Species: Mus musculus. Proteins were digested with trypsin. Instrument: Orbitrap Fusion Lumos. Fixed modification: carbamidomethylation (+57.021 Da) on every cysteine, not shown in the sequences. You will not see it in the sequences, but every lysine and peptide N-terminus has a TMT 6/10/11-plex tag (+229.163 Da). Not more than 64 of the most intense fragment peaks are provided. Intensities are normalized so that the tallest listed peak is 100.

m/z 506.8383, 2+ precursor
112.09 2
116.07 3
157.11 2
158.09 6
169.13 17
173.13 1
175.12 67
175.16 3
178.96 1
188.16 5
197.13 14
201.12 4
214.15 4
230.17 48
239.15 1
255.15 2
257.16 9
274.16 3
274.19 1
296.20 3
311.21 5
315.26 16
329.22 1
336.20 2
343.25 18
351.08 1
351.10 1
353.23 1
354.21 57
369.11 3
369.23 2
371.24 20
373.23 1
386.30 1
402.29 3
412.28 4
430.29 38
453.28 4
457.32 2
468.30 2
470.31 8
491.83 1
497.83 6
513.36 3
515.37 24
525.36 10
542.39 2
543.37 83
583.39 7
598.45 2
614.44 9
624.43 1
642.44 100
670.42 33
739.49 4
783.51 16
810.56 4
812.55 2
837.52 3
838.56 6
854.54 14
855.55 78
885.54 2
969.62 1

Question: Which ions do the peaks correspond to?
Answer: [(175.12, "y1 +R"), (274.19, "y2 +V"), (371.24, "y3 +P"), (470.31, "y4 +V"), (583.39, "y5 +I"), (670.42, "y6 +S"), (343.25, "b1 +L"), (430.29, "b2 +S"), (543.37, "b3 +I"), (642.44, "b4 +V"), (739.49, "b5 +P"), (838.56, "b6 +V"), (157.11, "y1-H2O"), (158.09, "y1-NH3"), (257.16, "y2-NH3"), (353.23, "y3-H2O"), (354.21, "y3-NH3"), (453.28, "y4-NH3"), (412.28, "b2-H2O"), (525.36, "b3-H2O"), (624.43, "b4-H2O"), (315.26, "a1"), (402.29, "a2"), (515.37, "a3"), (614.44, "a4"), (810.56, "a6"), (497.83, "parent-H2O++"), (169.13, "internal VP-CO"), (173.13, "internal SI-CO"), (197.13, "internal VP"), (201.12, "internal SI"), (296.20, "internal VPV"), (112.09, "imm. R-NH3"), (230.17, "cleaved tag")]

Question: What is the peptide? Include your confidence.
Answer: LSIVPVR
Estimated confidence: firm, 99%

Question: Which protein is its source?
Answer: Small ribosomal subunit protein uS5 (Rps2, P25444), residues 160 to 166 (other genes whose proteins hold it: 1).

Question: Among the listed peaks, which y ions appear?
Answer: y1, y2, y3, y4, y5 and y6.